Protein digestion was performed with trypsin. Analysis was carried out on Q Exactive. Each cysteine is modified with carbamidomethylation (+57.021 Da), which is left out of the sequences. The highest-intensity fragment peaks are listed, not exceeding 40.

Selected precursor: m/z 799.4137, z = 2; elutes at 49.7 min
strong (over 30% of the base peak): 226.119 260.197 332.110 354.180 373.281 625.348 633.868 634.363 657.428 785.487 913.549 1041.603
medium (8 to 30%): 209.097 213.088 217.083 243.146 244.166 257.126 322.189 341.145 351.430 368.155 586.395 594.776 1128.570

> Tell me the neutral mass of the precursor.
From (m/z − 1.00728) × 2 we get 1596.813 Da.

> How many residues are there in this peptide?
14 residues long.

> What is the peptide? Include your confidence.
  TDDPQQQQANVILK | confident, 99%

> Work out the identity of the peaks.
260.197 → y2
373.281 → y3
586.395 → y5
657.428 → y6
785.487 → y7
913.549 → y8
1041.603 → y9
633.868 → y11 2+
217.083 → b2
332.110 → b3
625.348 → y11-NH3 2+
213.088 → internal DP
226.119 → internal PQ
257.126 → internal QQ
341.145 → internal DPQ
354.180 → internal PQQ

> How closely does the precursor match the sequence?
Theoretical m/z 799.4127; mass error +1.3 ppm.